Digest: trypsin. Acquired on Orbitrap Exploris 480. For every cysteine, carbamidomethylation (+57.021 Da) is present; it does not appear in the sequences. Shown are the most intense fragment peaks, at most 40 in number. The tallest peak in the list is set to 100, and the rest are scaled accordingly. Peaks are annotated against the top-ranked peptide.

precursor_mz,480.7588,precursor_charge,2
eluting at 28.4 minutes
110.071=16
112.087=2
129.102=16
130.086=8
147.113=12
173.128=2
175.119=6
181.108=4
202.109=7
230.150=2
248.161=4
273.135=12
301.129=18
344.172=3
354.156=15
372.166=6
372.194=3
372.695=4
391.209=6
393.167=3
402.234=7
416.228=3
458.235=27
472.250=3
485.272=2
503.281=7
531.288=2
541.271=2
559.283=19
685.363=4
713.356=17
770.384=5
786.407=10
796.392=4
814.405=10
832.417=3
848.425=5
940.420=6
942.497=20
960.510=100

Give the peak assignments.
{"960.51": "precursor", "458.24": "b4", "559.28": "b5", "713.36": "b7", "129.10": "y1-H2O", "147.11": "y1", "814.41": "b8", "786.41": "a8", "130.09": "y1-NH3", "503.28": "y5", "402.23": "y4", "685.36": "a7", "248.16": "y2", "796.39": "b8-H2O", "541.27": "b5-H2O", "112.09": "immonium R-NH3", "531.29": "a5", "230.15": "y2-H2O", "485.27": "y5-H2O"}

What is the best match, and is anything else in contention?
RSVDTPGTK
How sure: near certain, 99%

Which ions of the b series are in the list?
b4, b5, b7 and b8.

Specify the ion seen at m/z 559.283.
The peak at m/z 559.283 comes from b5, that is, the first 5 residues (RSVDT), charge 1+.